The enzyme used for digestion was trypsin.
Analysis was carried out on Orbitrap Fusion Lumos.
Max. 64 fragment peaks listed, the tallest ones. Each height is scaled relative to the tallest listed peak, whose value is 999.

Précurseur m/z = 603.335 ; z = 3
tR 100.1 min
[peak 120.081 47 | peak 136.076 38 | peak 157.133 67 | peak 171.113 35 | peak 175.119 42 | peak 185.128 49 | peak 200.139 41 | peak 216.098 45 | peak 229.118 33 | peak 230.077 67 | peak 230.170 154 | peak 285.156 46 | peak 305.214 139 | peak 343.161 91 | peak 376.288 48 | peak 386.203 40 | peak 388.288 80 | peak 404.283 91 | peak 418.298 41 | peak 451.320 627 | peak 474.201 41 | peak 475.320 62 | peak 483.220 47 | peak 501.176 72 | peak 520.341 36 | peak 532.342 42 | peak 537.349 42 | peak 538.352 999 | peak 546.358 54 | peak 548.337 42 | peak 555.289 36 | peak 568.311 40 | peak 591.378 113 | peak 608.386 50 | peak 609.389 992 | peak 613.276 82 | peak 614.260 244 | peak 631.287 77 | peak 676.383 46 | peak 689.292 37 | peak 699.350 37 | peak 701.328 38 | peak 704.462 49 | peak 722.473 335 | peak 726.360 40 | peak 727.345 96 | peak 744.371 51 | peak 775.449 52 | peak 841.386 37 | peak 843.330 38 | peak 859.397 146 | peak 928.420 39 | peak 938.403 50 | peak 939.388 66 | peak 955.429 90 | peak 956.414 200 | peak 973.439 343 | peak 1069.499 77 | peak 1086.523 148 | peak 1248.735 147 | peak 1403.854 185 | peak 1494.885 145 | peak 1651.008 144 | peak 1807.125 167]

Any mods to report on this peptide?
Yes. Modification list: a TMTpro tag on K15.

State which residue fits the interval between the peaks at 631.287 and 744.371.
Measured gap 113.084 versus residue mass 113.084: a match to leucine or isoleucine (L/I).

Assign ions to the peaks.
* 538.35 = y2
* 609.39 = y3
* 451.32 = y1
* 973.44 = b10
* 722.47 = y4
* 614.26 = b7-17
* 956.41 = b10-17
* 1086.52 = b11
* 859.40 = b9
* 305.21 = cleaved tag
* 591.38 = y3-18
* 727.35 = b8-17
* 343.16 = int(LDN)
* 955.43 = b10-18
* 613.28 = b7-18
* 1069.50 = b11-17
* 631.29 = b7
* 157.13 = int(LA-28)
* 230.08 = int(DN)
* 744.37 = b8
* 704.46 = y4-18
* 185.13 = int(LA)
* 483.22 = b6-17
* 285.16 = b3
* 216.10 = int(NT)
* 474.20 = int(MLDN)
* 726.36 = b8-18
* 386.20 = b4
* 841.39 = b9-18
* 520.34 = y2-18
* 171.11 = b2
* 229.12 = int(LD)

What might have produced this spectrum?
IGNTGGMLDNILASK(+304.21)
Est. probability: 99%

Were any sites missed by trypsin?
No.

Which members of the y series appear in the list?
y1, y2, y3 and y4.